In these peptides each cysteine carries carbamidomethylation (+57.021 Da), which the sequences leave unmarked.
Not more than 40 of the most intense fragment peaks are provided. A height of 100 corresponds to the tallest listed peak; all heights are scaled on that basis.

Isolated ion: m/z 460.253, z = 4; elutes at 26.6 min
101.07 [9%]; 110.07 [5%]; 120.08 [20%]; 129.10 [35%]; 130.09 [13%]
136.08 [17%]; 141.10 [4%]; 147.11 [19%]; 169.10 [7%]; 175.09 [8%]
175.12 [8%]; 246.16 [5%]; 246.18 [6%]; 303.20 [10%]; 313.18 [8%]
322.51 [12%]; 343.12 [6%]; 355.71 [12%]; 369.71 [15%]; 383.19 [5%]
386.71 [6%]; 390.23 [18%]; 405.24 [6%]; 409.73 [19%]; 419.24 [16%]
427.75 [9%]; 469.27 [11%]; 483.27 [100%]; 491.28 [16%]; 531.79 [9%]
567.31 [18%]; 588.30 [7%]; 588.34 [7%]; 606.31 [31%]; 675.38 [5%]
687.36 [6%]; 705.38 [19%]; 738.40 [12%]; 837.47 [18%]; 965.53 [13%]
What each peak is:
m/z 101.07: imm. Q
m/z 110.07: imm. H
m/z 120.08: imm. F
m/z 129.10: y(1)-H2O
m/z 130.09: y(1)-NH3
m/z 141.10: internal PA-CO
m/z 147.11: y(1)
m/z 169.10: internal PA
m/z 246.18: y(2)
m/z 303.20: y(3)
m/z 322.51: b(8) 3+
m/z 369.71: b(6) 2+
m/z 383.19: internal PAVD
m/z 390.23: y(4)
m/z 419.24: b(7) 2+
m/z 483.27: b(8) 2+
m/z 491.28: y(5)
m/z 531.79: b(9) 2+
m/z 567.31: b(10) 2+
m/z 588.30: y(6)-H2O
m/z 606.31: y(6)
m/z 687.36: y(7)-H2O
m/z 705.38: y(7)
m/z 738.40: b(6)
m/z 837.47: b(7)
m/z 965.53: b(8)
Peptide candidates:
1. FPTRVHVQPAVDTSGVK 0.99
Modifications: none; Molecular formula: C82H132N24O24; Calculated monoisotopic mass: 1836.9846 Da; Backbone bonds with an ion: 11 of 16; Protein match: Filamin-C (FLNC, Q14315); Taxon: Homo sapiens; Precursor neutral mass: 1836.983 Da

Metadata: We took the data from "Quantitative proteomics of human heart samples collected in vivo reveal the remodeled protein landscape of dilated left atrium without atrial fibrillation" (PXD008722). This one is from Homo sapiens. Protease used: trypsin. The fragmentation method was HCD, and the measurements were made on Q Exactive.